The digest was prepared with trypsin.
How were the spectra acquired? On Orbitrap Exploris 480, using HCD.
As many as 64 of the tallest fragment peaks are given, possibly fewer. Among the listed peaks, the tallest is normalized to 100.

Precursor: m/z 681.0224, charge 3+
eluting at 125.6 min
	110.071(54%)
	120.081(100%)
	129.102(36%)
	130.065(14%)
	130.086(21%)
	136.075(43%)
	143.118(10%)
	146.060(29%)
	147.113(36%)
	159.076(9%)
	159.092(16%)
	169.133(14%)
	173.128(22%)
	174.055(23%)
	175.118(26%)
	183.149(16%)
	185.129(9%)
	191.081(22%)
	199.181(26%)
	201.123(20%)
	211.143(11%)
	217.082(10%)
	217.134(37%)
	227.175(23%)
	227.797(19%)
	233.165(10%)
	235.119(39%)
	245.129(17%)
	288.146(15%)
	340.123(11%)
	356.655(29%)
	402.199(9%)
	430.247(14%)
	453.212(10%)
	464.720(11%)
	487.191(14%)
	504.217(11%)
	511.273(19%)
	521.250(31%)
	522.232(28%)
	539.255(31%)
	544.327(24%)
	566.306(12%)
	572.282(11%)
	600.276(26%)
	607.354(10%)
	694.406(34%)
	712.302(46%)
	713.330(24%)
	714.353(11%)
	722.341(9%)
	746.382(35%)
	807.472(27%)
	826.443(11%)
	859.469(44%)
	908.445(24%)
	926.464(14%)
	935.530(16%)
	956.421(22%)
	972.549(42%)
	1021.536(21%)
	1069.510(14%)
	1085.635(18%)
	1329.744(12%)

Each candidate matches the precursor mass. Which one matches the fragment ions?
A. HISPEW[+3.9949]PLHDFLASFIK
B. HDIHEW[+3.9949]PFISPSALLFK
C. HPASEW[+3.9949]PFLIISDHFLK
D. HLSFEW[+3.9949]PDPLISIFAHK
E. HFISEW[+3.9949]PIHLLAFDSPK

HPASEW[+3.9949]PFLIISDHFLK, labeled C.

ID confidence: 90%
Annotated peaks: y1 = 147.113 | y4 = 544.327 | y6 = 746.382 | y7 = 859.469 | y8 = 972.549 | y9 = 1085.635 | y11 = 1329.744 | b2 = 235.119 | b5 = 522.232 | b6 = 712.302 | b6^2 = 356.655 | b8 = 956.421 | b9 = 1069.510 | y1-H2O = 129.102 | y1-NH3 = 130.086 | b3-H2O = 288.146 | b5-H2O = 504.217 | AS internal = 159.076 | IS-CO internal = 173.128 | LI-CO internal = 199.181 | IS internal = 201.123 | SE internal = 217.082 | PF-CO internal = 217.134 | LI internal = 227.175 | PF internal = 245.129 | SDH internal = 340.123 | ISDH internal = 453.212 | SDHF internal = 487.191 | imm(H) = 110.071 | imm(F) = 120.081 | imm(W) = 159.092